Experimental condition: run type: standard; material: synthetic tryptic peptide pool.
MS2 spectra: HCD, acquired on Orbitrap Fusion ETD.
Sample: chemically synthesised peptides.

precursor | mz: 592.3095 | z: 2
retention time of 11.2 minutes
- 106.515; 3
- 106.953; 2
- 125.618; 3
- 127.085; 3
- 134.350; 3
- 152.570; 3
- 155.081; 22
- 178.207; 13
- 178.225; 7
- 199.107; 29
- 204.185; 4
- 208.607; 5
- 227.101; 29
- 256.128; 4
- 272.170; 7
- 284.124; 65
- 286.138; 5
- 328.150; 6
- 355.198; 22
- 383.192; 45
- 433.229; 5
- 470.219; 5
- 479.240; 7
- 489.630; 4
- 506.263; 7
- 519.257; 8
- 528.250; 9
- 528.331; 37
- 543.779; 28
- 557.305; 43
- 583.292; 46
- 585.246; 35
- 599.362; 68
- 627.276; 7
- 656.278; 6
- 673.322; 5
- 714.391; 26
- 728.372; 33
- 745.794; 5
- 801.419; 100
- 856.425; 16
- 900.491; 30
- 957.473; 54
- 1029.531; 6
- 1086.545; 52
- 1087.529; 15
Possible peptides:
  PGEVSDAPQRK	99%
Mods: none | Chemical formula: C49H82N16O18 | Calculated monoisotopic mass: 1182.5993 Da | Mass error: +4.3 ppm | Bonds covered: 8 of 10 | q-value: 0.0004
Peak identities: 127.085: a(2), 155.081: b(2), 256.128: a(3), 284.124: b(3), 286.138: GEV internal, 355.198: a(4), 383.192: b(4), 470.219: b(5), 506.263: y(9)-H2O 2+, 519.257: b(10) 2+, 528.331: y(4), 543.779: y(10) 2+, 585.246: b(6), 599.362: y(5), 714.391: y(6), 801.419: y(7), 900.491: y(8), 1029.531: y(9), 1086.545: y(10)